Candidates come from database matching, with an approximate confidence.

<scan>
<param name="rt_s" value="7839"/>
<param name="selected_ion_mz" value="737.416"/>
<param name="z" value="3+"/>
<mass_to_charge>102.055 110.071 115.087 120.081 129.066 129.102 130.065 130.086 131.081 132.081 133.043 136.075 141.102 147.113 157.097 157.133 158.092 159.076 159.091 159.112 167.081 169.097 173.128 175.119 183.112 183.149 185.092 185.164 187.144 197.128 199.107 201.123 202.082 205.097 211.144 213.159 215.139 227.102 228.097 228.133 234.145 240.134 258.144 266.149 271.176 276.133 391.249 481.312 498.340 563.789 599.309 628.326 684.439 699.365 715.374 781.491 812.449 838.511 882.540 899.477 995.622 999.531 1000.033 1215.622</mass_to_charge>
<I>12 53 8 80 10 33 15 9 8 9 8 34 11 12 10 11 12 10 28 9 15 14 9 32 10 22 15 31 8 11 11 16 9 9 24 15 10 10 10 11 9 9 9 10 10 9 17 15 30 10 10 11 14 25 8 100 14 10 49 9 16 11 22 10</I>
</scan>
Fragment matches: 102.055 -> imm(E), 158.092 -> y1-NH3, 175.119 -> y1, 240.134 -> b2-H2O, 258.144 -> b2, 271.176 -> y2-NH3, 391.249 -> y7^2, 481.312 -> y4-NH3, 498.340 -> y4, 563.789 -> b12-H2O^2, 599.309 -> b13-H2O^2, 628.326 -> b6, 684.439 -> y6, 699.365 -> b7, 715.374 -> b15^2, 781.491 -> y7, 812.449 -> b8, 882.540 -> y8, 899.477 -> b9, 995.622 -> y9, 1215.622 -> b13
Leading candidate: KEDLAAALSSASAITPSVPIIR (99%)
Modifications: none
Formula: C97H168N26O32
Theoretical neutral mass: 2209.2318 Da
Backbone bonds with an ion: 11 of 21
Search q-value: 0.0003
Protein match: Bm10834 (Bm10834, A0A0K0IPP2)
Location: 82-103
Protein's organism: Brugia malayi
Measured neutral mass: 2209.226 Da
Residues the ladder does not order: K1-E2, D3-A6, S10-A13, S17-V18, P19-I21

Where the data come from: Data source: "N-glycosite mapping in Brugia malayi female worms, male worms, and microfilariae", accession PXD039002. Organism of origin: Brugia malayi. Experimental condition: material: microfilariae; time: microfilariae; treatment: PNGase F deglycosylation in 18O water; extract: total tryptic peptides (no enrichment). Digestion enzyme: trypsin. MS instrument: Q Exactive | fragmentation: HCD.